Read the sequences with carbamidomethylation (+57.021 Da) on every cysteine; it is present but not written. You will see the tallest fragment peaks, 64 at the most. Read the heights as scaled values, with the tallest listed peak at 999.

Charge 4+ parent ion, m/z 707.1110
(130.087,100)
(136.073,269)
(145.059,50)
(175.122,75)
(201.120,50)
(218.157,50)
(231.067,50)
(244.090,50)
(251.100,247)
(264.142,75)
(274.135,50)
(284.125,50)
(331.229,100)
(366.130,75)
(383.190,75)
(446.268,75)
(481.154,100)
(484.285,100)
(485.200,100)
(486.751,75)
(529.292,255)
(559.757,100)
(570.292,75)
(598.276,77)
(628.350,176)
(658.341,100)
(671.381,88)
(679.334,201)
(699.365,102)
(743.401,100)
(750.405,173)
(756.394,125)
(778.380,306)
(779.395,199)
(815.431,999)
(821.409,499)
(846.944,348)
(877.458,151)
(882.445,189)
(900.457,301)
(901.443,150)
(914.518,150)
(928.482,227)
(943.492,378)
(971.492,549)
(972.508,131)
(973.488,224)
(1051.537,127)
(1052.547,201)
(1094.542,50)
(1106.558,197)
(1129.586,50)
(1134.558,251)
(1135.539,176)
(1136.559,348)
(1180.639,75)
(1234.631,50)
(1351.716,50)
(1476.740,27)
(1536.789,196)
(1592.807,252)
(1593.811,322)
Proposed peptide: LRDVSGAGSGAYVGGEGIQHVPQGSDLAK
Confidence in the match: fairly confident
Theoretical neutral mass: 2824.4104 Da; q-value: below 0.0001; Residues the ladder does not order: L1-V4, S5-G6, S9-G10, G14-Q19, H20-V21, P22-S25, L27-K29
Peaks accounted for: {"y3": 331.229, "y4": 446.268, "y8": 815.431, "y10": 1051.537, "y16": 1592.807, "b4": 484.285, "b6": 628.350, "b7": 699.365, "b8": 756.394, "b10": 900.457, "b11": 971.492, "b12": 1134.558, "y1-NH3": 130.087, "y2-NH3": 201.120, "b10-H2O": 882.445, "a7": 671.381, "a11": 943.492, "a12": 1106.558, "internal-PQGSD": 485.200, "imm(Y)": 136.073, "y16 13C": 1593.811}

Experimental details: Sample origin: Sus scrofa domesticus. Conditions of this sample: material: spermatozoa. The proteins underwent trypsin digestion. Run on TripleTOF 5600.